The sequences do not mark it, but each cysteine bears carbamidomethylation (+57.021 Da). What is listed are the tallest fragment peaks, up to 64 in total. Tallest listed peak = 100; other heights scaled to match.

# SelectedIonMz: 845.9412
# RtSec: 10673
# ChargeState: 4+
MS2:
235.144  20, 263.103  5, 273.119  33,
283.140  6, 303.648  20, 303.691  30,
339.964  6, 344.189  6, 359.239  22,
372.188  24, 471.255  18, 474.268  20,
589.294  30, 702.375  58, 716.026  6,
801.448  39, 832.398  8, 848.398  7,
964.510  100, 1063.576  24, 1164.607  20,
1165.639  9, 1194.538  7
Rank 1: SGQVVDFDPDKIYQAILGAAQTVYVLDDALR - fairly confident
PTMs: none | Intensity explained: 75% | Protein match: ATP-cone domain-containing protein (IGS65_003270, A0AAX1K463) | Location: 7-37 | Protein's organism: Streptococcus mutans | Neutral mass: 3379.736 Da
Peaks accounted for:
ion	m/z
internal-DF	263.103
b3	273.119
a4	344.189
y3	359.239
b4	372.188
b5	471.255
y4	474.268
y5	589.294
y6	702.375
y7	801.448
b15(2+)	832.398
y8	964.510
y9	1063.576

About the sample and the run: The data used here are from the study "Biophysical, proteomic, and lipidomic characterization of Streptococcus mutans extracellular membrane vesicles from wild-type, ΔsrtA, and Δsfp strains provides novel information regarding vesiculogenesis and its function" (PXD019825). Material from Streptococcus mutans serotype C was analysed. Conditions of this sample: material: cytoplasmic membrane; medium: Terleckyj defined medium; genotype: wild type. Protein digestion was performed with trypsin. Instrument: Q Exactive HF.